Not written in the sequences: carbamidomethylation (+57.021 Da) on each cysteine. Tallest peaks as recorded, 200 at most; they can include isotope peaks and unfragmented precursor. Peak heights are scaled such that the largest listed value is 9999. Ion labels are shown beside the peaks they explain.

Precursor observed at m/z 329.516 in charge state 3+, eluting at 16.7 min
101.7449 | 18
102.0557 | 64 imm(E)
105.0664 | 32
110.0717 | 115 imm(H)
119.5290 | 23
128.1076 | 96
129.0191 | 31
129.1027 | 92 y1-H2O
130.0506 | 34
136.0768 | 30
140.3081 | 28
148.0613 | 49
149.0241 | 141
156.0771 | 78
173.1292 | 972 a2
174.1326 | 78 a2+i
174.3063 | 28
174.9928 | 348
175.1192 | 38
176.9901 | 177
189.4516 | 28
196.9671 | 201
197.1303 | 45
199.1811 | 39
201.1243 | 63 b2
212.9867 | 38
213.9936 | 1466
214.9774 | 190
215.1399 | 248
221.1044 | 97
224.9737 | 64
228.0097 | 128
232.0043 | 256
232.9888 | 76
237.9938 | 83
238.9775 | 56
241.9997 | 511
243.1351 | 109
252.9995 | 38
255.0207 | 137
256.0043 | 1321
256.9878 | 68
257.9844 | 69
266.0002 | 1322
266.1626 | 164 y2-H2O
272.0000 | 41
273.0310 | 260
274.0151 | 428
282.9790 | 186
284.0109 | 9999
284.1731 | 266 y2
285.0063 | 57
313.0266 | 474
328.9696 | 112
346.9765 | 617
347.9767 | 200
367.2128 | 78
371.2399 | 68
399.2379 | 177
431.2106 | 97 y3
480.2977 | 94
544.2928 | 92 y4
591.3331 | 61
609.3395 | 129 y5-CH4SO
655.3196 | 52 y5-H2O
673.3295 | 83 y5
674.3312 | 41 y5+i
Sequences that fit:
- SILEIM[Oxidation]HK 60%
Measured neutral mass: 985.526 Da

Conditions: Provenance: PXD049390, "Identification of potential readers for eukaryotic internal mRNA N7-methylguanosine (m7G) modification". Sample origin: Homo sapiens. Recorded for this sample: strain: HepG2; material: cell lysate; extract: biotinylated RNA probe streptavidin pull-down; fraction: gel band 04. Proteins were proteolysed with trypsin. Spectra from Orbitrap Fusion Lumos.